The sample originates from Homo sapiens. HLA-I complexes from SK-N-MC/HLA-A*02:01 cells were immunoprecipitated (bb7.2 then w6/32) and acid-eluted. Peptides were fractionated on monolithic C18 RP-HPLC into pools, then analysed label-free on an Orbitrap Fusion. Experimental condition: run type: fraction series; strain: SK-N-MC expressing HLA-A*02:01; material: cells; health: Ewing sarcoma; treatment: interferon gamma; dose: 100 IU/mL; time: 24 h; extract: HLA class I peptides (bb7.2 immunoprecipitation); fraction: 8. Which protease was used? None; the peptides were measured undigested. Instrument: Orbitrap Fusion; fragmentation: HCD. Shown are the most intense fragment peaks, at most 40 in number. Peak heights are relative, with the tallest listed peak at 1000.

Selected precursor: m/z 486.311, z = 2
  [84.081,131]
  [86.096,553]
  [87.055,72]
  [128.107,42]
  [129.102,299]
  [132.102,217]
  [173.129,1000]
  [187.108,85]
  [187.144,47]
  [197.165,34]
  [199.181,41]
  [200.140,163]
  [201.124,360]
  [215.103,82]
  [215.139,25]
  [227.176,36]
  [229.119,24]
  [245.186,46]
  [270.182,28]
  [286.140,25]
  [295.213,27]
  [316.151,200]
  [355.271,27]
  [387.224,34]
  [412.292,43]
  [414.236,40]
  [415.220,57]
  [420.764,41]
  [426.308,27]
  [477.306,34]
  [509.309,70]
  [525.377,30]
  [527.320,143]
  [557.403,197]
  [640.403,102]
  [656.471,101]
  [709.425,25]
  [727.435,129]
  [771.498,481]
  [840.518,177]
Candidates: {"SLDVAKLLL": "99%"}
PTMs: none
Chemical formula: C45H82N10O13
Intensity explained: 82%
Bond coverage: 5 of 8
Taxon: Homo sapiens
Ions assigned:
  [84.081,131] = immonium K-NH3
  [86.096,553] = immonium L/I
  [87.055,72] = ?
  [128.107,42] = ?
  [129.102,299] = ?
  [132.102,217] = y1
  [173.129,1000] = a2
  [187.108,85] = internal-DV-CO
  [187.144,47] = ?
  [197.165,34] = ?
  [199.181,41] = ?
  [200.140,163] = internal-AK
  [201.124,360] = b2
  [215.103,82] = internal-DV
  [215.139,25] = ?
  [227.176,36] = y2-H2O
  [229.119,24] = internal-LD
  [245.186,46] = y2
  [270.182,28] = ?
  [286.140,25] = internal-DVA
  [295.213,27] = ?
  [316.151,200] = b3
  [355.271,27] = internal-KLL
  [387.224,34] = a4
  [412.292,43] = internal-VAKL
  [414.236,40] = internal-DVAK
  [415.220,57] = b4
  [420.764,41] = b8^2
  [426.308,27] = internal-AKLL
  [477.306,34] = precursor-H2O^2
  [509.309,70] = ?
  [525.377,30] = ?
  [527.320,143] = ?
  [557.403,197] = y5
  [640.403,102] = ?
  [656.471,101] = y6
  [709.425,25] = b7-H2O
  [727.435,129] = b7
  [771.498,481] = y7
  [840.518,177] = b8